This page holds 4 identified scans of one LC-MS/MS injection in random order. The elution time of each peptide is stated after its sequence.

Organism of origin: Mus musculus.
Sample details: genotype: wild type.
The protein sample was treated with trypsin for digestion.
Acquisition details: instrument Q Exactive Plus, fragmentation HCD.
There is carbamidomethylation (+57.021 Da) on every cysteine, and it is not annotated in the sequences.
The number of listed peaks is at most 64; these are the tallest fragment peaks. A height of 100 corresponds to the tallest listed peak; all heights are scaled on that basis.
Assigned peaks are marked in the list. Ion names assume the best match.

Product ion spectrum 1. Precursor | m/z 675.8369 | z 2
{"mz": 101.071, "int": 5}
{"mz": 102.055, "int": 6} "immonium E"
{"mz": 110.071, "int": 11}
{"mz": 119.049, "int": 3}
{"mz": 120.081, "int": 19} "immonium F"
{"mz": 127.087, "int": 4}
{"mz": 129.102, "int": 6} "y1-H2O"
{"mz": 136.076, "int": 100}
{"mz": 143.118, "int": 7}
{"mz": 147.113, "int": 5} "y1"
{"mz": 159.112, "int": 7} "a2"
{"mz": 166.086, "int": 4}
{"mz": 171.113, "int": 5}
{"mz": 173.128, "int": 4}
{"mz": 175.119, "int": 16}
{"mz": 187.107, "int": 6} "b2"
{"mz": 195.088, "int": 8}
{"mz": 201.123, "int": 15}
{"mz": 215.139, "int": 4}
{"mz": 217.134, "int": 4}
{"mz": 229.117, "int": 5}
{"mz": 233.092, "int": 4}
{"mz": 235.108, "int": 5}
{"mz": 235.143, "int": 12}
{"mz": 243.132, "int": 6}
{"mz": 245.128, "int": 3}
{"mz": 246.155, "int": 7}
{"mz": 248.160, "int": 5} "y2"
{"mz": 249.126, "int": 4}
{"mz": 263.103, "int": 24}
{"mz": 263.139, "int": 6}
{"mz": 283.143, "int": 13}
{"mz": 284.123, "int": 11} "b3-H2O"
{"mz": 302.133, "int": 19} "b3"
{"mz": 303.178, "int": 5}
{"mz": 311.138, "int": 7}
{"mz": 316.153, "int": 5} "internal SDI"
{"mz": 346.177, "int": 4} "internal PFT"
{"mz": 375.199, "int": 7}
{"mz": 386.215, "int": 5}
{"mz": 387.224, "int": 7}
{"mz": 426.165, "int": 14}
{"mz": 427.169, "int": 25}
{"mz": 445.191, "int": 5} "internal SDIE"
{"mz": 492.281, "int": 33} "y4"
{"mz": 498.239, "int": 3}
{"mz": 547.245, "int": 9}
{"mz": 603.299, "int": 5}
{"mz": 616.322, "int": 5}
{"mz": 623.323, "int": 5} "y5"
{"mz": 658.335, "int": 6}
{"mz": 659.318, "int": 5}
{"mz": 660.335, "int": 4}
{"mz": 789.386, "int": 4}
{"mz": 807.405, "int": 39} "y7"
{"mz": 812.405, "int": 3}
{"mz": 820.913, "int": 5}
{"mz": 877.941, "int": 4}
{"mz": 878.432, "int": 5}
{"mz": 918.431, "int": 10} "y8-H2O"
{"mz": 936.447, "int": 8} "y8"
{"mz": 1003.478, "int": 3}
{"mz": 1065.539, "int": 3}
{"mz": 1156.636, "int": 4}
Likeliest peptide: VSDIEPSMPFTK
Certainty: near certain, 99%
Eluted at 93.5 min

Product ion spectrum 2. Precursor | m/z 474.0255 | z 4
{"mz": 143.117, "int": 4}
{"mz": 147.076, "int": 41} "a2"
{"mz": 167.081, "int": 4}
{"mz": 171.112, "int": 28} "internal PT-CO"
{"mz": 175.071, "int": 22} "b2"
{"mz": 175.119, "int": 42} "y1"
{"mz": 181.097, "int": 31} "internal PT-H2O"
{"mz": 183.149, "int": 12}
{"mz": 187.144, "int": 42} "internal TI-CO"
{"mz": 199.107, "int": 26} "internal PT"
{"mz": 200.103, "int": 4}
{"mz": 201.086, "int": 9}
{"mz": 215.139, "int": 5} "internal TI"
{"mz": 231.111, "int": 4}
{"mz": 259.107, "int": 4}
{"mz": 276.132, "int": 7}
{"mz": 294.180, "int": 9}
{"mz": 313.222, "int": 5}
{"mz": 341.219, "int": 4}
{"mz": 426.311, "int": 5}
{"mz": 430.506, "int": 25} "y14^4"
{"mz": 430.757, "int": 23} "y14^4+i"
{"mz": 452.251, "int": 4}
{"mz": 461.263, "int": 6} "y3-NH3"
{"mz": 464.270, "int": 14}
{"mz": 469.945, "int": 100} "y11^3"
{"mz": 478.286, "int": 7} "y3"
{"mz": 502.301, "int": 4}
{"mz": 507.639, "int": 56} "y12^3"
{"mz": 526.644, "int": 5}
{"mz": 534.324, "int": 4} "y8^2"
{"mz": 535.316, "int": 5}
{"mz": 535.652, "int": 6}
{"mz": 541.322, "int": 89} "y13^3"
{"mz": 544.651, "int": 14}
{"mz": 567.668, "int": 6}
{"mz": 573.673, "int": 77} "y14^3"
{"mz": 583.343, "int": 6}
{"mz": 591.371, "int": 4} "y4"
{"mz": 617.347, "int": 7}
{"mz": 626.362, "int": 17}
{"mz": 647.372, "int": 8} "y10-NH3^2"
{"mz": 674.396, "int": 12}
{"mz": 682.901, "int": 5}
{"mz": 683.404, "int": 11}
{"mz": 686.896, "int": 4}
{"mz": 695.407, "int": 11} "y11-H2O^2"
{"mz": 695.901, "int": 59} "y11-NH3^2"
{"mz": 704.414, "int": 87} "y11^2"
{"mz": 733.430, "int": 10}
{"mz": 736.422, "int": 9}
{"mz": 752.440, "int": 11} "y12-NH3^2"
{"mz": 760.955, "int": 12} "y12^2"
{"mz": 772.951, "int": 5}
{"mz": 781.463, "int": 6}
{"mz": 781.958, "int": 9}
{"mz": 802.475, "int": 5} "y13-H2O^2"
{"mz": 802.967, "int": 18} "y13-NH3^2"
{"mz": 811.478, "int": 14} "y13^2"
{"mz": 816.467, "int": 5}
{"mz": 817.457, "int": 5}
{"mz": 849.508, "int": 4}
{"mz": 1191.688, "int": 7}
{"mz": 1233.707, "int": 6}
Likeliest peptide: SSPTIPSRLYSLLFRR
Certainty: near certain, 99%
Eluted at 142.6 min

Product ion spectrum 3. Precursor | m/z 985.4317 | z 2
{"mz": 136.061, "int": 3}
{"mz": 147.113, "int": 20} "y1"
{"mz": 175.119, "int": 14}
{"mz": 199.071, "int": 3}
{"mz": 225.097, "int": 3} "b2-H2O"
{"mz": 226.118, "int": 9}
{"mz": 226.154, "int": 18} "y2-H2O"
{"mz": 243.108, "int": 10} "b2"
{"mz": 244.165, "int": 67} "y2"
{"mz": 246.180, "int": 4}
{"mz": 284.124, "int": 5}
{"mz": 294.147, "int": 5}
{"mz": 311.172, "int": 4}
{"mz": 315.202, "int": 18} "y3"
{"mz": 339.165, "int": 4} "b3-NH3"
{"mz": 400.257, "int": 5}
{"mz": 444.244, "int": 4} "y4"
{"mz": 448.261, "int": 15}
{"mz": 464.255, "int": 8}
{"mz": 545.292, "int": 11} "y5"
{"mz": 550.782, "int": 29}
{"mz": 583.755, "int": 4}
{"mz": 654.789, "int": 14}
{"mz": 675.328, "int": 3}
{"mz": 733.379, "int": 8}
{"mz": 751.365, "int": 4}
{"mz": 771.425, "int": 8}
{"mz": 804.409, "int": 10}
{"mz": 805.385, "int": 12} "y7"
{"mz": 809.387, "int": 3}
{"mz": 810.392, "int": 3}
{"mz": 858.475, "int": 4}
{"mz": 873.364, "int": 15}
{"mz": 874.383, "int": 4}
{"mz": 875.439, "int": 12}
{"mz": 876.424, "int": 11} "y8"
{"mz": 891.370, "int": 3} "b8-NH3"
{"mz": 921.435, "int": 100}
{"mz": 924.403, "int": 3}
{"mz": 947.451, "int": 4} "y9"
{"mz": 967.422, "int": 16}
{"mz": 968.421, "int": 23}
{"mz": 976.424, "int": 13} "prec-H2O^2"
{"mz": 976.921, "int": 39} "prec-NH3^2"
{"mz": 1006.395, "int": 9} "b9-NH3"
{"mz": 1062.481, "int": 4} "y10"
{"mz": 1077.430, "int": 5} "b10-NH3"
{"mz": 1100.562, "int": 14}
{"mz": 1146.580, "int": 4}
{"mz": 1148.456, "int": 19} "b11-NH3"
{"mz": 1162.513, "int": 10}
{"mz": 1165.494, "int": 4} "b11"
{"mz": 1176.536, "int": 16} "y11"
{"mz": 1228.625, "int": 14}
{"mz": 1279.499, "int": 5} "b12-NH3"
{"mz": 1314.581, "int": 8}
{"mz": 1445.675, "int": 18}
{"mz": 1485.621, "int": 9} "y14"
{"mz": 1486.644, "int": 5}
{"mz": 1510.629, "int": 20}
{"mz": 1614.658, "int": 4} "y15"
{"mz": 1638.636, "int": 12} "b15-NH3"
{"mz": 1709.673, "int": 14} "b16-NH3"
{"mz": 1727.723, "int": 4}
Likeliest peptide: QNLEGDHNDAAMETEAPK
Certainty: near certain, 99%
Eluted at 47.6 min

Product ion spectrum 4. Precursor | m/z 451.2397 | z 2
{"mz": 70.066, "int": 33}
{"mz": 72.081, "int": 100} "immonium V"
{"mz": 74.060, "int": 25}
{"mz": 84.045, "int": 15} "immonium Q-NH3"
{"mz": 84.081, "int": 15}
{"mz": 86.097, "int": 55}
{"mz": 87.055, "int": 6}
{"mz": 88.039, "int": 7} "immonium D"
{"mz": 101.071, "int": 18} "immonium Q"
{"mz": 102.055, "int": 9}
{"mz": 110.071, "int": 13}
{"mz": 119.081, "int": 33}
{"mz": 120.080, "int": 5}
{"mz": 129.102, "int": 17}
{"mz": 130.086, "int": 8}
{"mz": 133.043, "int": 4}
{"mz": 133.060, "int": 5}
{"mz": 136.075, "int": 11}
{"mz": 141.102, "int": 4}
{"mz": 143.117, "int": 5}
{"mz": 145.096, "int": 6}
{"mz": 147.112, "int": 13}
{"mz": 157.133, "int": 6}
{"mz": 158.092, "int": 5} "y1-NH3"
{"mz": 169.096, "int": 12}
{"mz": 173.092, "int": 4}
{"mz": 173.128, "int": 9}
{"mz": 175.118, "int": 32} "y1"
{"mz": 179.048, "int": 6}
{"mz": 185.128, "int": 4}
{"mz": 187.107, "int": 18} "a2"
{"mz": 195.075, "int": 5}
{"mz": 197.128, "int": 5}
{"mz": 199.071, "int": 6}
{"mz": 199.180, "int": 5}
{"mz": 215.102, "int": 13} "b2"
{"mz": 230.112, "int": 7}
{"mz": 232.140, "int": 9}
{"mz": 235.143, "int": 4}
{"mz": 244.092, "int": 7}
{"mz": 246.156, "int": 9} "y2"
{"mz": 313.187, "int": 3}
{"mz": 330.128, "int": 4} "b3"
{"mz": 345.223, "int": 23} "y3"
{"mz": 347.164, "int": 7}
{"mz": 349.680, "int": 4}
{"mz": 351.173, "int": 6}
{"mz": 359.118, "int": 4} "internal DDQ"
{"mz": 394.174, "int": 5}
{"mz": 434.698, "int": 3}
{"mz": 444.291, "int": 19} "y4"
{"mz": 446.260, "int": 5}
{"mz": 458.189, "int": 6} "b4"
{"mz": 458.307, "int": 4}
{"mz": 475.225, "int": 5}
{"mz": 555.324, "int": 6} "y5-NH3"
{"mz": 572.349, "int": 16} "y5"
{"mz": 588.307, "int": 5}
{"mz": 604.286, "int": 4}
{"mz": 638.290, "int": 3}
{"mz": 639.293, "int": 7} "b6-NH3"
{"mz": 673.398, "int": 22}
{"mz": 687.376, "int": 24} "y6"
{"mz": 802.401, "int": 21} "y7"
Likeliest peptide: VDDQVVAR
Certainty: near certain, 99%
Eluted at 35.1 min